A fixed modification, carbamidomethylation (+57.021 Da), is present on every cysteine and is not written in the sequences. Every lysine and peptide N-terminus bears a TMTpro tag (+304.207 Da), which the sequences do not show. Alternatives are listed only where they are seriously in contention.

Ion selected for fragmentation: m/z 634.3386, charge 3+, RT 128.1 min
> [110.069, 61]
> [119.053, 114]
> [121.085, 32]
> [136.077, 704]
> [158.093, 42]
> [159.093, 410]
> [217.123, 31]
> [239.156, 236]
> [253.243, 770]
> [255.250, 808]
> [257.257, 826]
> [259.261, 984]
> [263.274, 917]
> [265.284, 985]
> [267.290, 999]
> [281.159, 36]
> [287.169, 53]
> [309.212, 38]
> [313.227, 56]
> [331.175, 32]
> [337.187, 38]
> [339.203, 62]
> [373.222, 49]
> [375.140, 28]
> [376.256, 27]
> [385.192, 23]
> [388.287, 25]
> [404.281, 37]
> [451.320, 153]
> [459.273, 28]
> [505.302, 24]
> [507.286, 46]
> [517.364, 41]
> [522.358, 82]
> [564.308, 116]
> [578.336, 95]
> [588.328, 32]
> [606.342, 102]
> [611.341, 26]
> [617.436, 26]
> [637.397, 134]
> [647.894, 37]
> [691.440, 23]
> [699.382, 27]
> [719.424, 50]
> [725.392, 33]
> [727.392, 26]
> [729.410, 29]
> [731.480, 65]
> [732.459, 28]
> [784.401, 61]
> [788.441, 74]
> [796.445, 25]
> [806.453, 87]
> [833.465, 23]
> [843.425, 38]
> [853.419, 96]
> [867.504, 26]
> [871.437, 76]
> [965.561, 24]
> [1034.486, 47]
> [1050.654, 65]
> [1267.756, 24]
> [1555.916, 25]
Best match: AMGYGSYMVWK (0.85)
PTMs: only the fixed ones | Chemical formula: C76[13C]14H135N15[15N]4O21S2 | Calculated mass: 1899.9872 Da | Mass error: +3.5 ppm | Bond coverage: 8 of 10 | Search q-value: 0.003 | Source protein: Translocator protein (Tspo, G3HXT9) | Location: 59-69 | Observed mass: 1899.994 Da | Specificity: one end was not made by the enzyme | Order taken from the database: Y4-G5, M8-V9
Marked peaks:
- 451.320: y(1)
- 637.397: y(2)
- 867.504: y(4)
- 376.256: b(1)
- 507.286: b(2)
- 564.308: b(3)
- 784.401: b(5)
- 871.437: b(6)
- 1034.486: b(7)
- 853.419: b(6)-H2O
- 136.077: immonium Y
- 159.093: immonium W

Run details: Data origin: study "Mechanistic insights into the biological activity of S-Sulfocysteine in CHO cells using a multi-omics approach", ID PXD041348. The sample was prepared from Cricetulus griseus. Recorded for this sample: run type: fraction series; strain: CHO-K1 GS; material: cells; extract: tryptic peptides, high pH reversed-phase fraction; fraction: fraction 4. Peptides were produced with trypsin as the protease. Data were collected on timsTOF Pro.